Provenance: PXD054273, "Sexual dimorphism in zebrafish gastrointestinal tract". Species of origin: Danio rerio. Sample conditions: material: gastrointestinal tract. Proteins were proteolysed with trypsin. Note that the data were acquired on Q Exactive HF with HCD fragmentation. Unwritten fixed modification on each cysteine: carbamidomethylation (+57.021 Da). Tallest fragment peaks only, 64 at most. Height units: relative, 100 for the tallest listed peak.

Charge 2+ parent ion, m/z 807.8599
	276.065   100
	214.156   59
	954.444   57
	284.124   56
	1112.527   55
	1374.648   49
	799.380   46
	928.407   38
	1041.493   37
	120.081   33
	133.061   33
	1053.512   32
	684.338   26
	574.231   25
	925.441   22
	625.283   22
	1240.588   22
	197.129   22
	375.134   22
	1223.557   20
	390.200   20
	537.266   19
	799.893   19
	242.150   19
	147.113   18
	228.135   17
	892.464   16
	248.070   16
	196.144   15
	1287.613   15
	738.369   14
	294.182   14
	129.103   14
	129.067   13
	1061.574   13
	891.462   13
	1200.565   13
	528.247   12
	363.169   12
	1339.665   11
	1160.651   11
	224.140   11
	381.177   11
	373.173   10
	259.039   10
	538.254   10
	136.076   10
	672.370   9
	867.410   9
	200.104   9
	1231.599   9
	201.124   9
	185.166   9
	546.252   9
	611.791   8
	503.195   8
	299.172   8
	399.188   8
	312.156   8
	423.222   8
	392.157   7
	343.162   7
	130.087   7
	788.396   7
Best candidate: DCVQAIEDFFNEK (0.99)
Mods: only the fixed ones; Formula: C70H103N17O25S; Theoretical neutral mass: 1613.7032 Da; Error: +1.3 ppm; Share of listed intensity explained: 40%
Assignments:
  147.113 y1 +K
  390.200 y3 +NE
  537.266 y4 +F
  684.338 y5 +F
  928.407 y7 +ED
  1041.493 y8 +I
  1112.527 y9 +A
  1240.588 y10 +Q
  1339.665 y11 +V
  276.065 b2 +DC
  375.134 b3 +V
  503.195 b4 +Q
  574.231 b5 +A
  129.103 y1-18
  130.087 y1-17
  373.173 y3-17
  1223.557 y10-17
  611.791 y10-18(2+)
  248.070 a2
  299.172 VQA internal
  120.081 imm F